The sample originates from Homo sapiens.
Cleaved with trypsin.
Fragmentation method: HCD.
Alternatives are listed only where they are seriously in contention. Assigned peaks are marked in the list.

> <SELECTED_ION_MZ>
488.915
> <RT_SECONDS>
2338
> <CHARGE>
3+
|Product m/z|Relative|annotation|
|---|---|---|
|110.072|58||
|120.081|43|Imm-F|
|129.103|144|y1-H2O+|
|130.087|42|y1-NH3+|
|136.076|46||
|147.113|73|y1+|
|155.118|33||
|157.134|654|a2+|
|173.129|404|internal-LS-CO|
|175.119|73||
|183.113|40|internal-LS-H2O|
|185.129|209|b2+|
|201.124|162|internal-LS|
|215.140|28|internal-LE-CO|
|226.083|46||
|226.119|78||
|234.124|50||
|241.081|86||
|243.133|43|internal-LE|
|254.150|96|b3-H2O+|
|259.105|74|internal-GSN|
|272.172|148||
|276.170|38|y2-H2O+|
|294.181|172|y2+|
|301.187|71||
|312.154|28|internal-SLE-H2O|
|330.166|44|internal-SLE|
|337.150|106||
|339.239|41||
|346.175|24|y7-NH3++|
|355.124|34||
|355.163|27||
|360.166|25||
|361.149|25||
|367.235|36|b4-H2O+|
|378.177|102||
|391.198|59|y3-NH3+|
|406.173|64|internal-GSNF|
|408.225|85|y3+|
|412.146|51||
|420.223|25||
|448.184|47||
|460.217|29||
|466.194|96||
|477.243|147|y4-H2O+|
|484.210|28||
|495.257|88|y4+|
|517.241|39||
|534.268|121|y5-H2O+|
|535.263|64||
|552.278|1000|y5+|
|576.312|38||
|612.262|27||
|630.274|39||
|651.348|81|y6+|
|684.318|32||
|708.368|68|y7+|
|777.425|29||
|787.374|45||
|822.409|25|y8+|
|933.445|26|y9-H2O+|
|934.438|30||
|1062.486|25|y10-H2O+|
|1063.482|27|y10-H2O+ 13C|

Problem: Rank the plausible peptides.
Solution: ALSLEENGVGSNFK 99%

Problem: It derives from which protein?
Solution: Dedicator of cytokinesis protein 8 (DOCK8, Q8NF50), residues 449 to 462.

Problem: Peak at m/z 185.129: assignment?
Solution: m/z 185.129 is due to b2+, that is, the first 2 residues (AL), charge 1+.

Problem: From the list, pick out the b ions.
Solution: b2.

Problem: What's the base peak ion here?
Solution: m/z 552.278: y5+, the last 5 residues (GSNFK), charge 1+.